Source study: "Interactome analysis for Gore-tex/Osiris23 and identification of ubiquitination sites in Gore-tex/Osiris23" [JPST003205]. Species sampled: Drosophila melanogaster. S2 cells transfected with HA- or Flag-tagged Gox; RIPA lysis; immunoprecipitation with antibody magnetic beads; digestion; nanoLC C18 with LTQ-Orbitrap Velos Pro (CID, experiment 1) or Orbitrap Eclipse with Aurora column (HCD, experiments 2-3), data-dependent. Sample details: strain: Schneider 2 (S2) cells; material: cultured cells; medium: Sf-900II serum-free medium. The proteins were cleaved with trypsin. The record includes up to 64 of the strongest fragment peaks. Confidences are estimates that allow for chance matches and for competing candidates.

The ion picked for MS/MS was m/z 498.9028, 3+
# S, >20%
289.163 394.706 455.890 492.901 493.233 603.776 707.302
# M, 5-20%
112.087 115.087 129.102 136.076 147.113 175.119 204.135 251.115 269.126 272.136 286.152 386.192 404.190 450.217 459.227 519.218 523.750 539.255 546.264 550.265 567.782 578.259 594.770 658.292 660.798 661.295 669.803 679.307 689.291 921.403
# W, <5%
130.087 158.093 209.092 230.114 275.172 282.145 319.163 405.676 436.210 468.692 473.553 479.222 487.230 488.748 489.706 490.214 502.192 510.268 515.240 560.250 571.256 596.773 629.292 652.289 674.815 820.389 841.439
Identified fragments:
289.163: y2
603.776: b9 2+
394.706: y6 2+
707.302: b5
493.233: parent-NH3 3+
492.901: parent-H2O 3+
455.890: y10 3+
578.259: b4
272.136: y2-NH3
679.307: a5
175.119: y1
136.076: imm Y
661.295: b10 2+ isotope
519.218: y4
546.264: b8 2+
459.227: y7 2+
594.770: b9-H2O 2+
269.126: b2-NH3
660.798: b10 2+
658.292: y5-NH3
404.190: y3
523.750: y8 2+
112.087: imm R-NH3
550.265: a4
386.192: y6-NH3 2+
286.152: b2
689.291: b5-H2O
820.389: b6
488.748: b7 2+
652.289: b10-NH3 2+
596.773: y9-NH3 2+
560.250: b4-H2O
158.093: y1-NH3
674.815: y10-NH3 2+
515.240: y8-NH3 2+
502.192: y4-NH3
Candidate sequences:
- ERYEELRDDNR 99%
Mods: none; Chemical formula: C60H95N21O24; Theoretical neutral mass: 1493.6859 Da; Cleavages seen: 10 of 10; Species: Drosophila melanogaster; Measured neutral mass: 1493.687 Da; Stretches of unproven order: none